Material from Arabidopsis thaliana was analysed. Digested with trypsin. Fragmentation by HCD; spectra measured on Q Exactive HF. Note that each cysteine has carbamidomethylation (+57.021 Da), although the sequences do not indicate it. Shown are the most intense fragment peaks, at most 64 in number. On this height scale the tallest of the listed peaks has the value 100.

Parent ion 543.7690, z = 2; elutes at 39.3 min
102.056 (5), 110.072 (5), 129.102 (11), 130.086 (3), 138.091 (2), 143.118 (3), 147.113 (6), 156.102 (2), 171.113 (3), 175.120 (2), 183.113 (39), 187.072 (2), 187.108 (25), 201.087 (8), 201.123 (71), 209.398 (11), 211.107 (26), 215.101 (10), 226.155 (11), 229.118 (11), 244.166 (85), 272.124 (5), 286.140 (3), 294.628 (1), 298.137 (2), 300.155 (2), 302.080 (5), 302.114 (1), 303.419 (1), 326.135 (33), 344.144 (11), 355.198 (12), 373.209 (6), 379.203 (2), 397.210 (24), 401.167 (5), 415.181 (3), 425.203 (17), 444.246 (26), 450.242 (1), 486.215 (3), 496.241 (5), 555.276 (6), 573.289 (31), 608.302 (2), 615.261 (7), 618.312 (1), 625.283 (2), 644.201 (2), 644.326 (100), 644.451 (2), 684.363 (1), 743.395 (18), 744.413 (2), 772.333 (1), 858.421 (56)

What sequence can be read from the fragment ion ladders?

Since the precursor at m/z 543.7690 has charge 2+, its neutral mass is 1085.523 Da.

With water plus a proton (19.018) as the starting point, the y ladder from the C-terminus reads:
y1 147.113: +128.095 = K
y2 244.166: +97.053 = P
y3 373.209: +129.043 = E
y4 444.246: +71.037 = A
y5 573.289: +129.043 = E
y6 644.326: +71.037 = A
y7 743.395: +99.069 = V
y8 858.421: +115.026 = D
Step from the final y ion to the whole peptide (MH+): 228.11 = a gap, perhaps D + L/I, or E + V, or M + P

b ladder, read from the N-terminal end, beginning with a proton (1.007):
b2 229.118: +228.111 = a gap, perhaps D + L/I, or E + V, or M + P
b3 344.144: +115.026 = D

Reading, N- to C-terminus: [228.111]DVAEAEPK (unresolved stretches are given as masses).

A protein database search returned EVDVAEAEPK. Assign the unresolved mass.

228.111 = EV (calculated 228.111)
Its calculated mass is 1085.524 Da, and the precursor gives 1085.523.

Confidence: confident
Peak annotations:
ion	m/z
a1	102.056
y1-18	129.102
y1-17	130.086
int. VA-28	143.118
y1	147.113
int. VA	171.113
int. VD-28	187.108
int. AE	201.087
a2	201.123
b2-18	211.107
int. VD	215.101
y2-18	226.155
b2	229.118
y2	244.166
int. AEA	272.124
int. DVA	286.140
int. AEP	298.137
int. VAE	300.155
b3-18	326.135
b3	344.144
y3-18	355.198
y3	373.209
int. AEAE	401.167
int. DVAE	415.181
b4-18	425.203
y4	444.246
b5-18	496.241
y5-18	555.276
y5	573.289
b6-18	625.283
y6	644.326
y7	743.395
y8	858.421